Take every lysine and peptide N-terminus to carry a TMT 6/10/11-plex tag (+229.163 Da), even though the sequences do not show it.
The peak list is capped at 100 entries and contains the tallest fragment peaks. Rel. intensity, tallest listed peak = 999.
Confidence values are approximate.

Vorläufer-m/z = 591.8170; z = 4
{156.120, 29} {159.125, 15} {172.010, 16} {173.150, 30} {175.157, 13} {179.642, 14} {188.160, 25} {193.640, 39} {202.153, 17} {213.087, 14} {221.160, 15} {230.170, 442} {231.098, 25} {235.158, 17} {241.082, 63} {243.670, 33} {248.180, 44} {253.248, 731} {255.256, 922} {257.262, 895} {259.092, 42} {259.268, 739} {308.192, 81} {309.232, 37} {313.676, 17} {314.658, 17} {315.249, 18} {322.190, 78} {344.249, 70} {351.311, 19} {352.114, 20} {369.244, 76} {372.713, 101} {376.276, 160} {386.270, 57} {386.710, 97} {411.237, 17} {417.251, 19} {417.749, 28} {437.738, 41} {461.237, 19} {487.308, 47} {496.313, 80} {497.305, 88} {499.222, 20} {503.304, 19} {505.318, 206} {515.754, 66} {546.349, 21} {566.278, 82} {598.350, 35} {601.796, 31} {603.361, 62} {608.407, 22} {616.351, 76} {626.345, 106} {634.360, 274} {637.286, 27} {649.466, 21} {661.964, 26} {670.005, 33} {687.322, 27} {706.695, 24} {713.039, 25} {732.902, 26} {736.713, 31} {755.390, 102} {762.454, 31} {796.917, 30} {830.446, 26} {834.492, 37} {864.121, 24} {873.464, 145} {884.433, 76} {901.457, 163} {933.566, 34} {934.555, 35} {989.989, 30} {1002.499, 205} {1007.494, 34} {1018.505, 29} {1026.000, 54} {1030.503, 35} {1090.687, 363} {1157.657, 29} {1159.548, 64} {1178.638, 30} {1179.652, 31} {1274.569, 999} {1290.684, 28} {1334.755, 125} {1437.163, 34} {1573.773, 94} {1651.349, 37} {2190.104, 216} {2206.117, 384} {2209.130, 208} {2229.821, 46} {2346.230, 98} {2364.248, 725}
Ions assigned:
- 376.28: y1
- 505.32: y2
- 634.36: y3
- 496.31: y4^2+
- 1090.69: y5
- 603.36: y6^2+
- 1334.76: y7
- 796.92: y9^2+
- 989.99: y12^2+
- 386.27: b1
- 193.64: b1^2+
- 322.19: b3^2+
- 386.71: b4^2+
- 901.46: b5
- 1030.50: b6
- 515.75: b6^2+
- 1159.55: b7
- 1274.57: b8
- 687.32: b9^2+
- 487.31: y2-H2O
- 616.35: y3-H2O
- 497.31: b2-NH3
- 626.35: b3-NH3
- 313.68: b3-NH3^2+
- 755.39: b4-NH3
- 884.43: b5-NH3
- 873.46: a5
- 1002.50: a6
- 2364.25: precursor
- 230.17: cleaved tag
Likeliest peptide: RQEEEEEDVKEEK (confidence 0.99)
PTMs: only the fixed ones; Elemental formula: C91[13C]12H169N22[15N]3O37; Calculated mass: 2363.2425 Da; Error: -1.5 ppm; Organism: Pisum sativum; Precursor neutral mass: 2363.239 Da

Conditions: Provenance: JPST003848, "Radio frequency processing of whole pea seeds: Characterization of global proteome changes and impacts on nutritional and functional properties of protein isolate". Source organism: Lathyrus oleraceus subsp. oleraceus. Conditions of this sample: material: seed protein isolate. Digestion protease: trypsin. Instrument = Q Exactive.